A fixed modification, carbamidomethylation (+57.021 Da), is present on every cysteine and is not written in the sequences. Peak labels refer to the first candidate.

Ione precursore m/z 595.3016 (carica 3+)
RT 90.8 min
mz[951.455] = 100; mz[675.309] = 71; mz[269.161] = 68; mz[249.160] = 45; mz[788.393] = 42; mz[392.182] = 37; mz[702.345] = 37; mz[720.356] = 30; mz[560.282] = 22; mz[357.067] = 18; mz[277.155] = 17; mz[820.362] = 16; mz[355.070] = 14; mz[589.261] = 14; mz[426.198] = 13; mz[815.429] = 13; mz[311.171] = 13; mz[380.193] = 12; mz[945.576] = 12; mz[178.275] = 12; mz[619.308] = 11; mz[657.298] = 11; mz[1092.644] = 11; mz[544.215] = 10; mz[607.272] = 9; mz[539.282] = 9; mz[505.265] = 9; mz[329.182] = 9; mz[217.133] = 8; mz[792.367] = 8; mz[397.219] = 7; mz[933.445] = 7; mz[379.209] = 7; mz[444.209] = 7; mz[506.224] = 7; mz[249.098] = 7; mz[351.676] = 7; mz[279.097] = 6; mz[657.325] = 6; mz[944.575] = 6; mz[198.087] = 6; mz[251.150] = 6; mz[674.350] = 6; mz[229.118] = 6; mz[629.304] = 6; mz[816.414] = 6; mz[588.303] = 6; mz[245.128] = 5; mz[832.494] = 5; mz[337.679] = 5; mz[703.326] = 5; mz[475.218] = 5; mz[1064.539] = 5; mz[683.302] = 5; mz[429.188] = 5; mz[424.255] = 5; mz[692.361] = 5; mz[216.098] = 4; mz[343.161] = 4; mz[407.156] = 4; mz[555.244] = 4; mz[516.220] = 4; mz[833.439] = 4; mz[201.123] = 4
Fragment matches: internal-NT-H2O 198.087, internal-DL-CO 201.123, internal-NT 216.098, internal-DL 229.118, a2 249.160, y2-H2O 251.150, y2 269.161, b2 277.155, internal-YD 279.097, internal-LNT-H2O 311.171, internal-LNT 329.182, internal-DLN 343.161, y3-H2O 379.209, y3-NH3 380.193, b3 392.182, y3 397.219, internal-DYQ 407.156, internal-YQH 429.188, internal-DLNT 444.209, b4 505.265, internal-YDLN 506.224, internal-DYQH 544.215, internal-YIDY 555.244, y4 560.282, b5 619.308, y5-H2O 657.298, y5 675.309, a6 692.361, b6-H2O 702.345, b6-NH3 703.326, b6 720.356, y6 788.393, b7-H2O 815.429, b7-NH3 816.414, b7 833.439, y7-H2O 933.445, y7 951.455, y8 1064.539
Potential peptides:
#1 IYDLNTIYIDYQHL [99%]
Formula: C84H122N18O25 | Monoisotopic mass: 1782.8829 Da | Mass error: +0.1 ppm | Matched intensity: 75% | Bond coverage: 11 of 13 | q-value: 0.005 | Taxon: Saccharomyces cerevisiae | Specificity: one end was not made by the enzyme

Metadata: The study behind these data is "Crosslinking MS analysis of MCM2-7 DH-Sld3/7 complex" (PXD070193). organism=Saccharomyces cerevisiae. Enzyme used for proteolysis: trypsin. Spectra from Orbitrap Fusion Lumos.